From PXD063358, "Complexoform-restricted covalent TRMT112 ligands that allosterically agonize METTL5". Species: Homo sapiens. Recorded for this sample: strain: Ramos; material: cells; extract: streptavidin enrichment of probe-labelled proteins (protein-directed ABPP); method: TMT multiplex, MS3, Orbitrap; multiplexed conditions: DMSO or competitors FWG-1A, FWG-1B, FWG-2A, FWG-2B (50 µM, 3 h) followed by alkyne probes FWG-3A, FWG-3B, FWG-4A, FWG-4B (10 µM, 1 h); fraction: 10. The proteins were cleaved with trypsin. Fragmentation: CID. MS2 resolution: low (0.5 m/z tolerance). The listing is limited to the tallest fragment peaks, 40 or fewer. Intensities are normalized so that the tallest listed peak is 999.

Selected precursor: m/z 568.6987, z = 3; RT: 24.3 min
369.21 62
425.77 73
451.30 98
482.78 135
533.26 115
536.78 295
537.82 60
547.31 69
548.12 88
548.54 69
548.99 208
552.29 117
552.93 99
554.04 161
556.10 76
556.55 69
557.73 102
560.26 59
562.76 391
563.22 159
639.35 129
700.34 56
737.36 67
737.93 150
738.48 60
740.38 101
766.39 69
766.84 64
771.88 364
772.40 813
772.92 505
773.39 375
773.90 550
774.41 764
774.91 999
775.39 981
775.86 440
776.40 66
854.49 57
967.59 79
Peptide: [+304.2071]-K[+304.2071]LNTSTK[+304.2071]
P(correct): 90%
Mods: a TMTpro tag on the N-terminus, a TMTpro tag on K1 and a TMTpro tag on K7; Theoretical neutral mass: 1703.0763 Da; Error: -1.2 ppm; Intensity explained: 15%; Bonds covered: 6 of 6; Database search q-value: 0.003; Protein match: ATPase family AAA domain-containing protein 5 (ATAD5, Q96QE3); Taxon: Homo sapiens; Precursor neutral mass: 1703.074 Da
Labelled peaks: y1 at 451.30, y2 at 552.29, y3 at 639.35, y4 at 740.38, y5 at 854.49, y6 at 967.59, b1 at 737.36, b1(2+) at 369.21, b2(2+) at 425.77, b3(2+) at 482.78, b4(2+) at 533.26, p-H2O(3+) at 562.76